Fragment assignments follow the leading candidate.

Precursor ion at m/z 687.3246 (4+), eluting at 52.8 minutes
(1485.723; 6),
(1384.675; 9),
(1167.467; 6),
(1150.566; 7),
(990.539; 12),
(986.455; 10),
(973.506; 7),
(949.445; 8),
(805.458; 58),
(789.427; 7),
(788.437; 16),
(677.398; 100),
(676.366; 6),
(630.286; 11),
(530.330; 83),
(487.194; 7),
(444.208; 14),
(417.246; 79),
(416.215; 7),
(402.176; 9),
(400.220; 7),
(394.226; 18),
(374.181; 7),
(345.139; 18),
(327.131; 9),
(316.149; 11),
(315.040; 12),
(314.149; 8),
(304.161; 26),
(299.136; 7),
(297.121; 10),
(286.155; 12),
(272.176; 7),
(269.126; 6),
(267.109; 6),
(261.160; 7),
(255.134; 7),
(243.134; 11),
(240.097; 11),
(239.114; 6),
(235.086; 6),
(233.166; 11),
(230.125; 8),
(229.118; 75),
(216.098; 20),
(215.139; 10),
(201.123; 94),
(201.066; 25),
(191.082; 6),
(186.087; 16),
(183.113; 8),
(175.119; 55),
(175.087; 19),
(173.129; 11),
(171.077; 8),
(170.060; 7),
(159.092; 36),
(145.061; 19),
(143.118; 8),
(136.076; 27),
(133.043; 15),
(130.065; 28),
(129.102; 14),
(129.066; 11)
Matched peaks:
- y1, 175.119
- y2, 304.161
- y3, 417.246
- y4, 530.330
- y5, 677.398
- y6, 805.458
- y8, 990.539
- y9, 1150.566
- y11, 1384.675
- y12, 1485.723
- y16 2+, 986.455
- b2, 229.118
- b3, 316.149
- b5, 444.208
- y3-NH3, 400.220
- y6-NH3, 788.437
- y6-H2O 2+, 394.226
- y8-NH3, 973.506
- a2, 201.123
- a5, 416.215
- int. GA, 129.066
- int. SG, 145.061
- int. GQ, 186.087
- int. LE-CO, 215.139
- int. SGA, 216.098
- int. FI-CO, 233.166
- int. HT, 239.114
- int. LE, 243.134
- int. FI, 261.160
- int. EH, 267.109
- int. ESGA, 345.139
- int. GYEH, 487.194
- imm C(cam), 133.043
- imm Y, 136.076
- imm W, 159.092
Candidate sequences:
1) VESGAW(diox)IGYEHTSFC(cam)GQQFILER (likely, 70%)
Observed mass: 2745.269 Da

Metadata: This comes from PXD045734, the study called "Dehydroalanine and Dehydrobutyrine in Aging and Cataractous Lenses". The sample is from Homo sapiens. The sample: material: lens fiber cells; extract: urea-insoluble fraction; lens region: outer nucleus. The protease used was trypsin. Peptides were fragmented with HCD and the spectra were recorded on Q Exactive.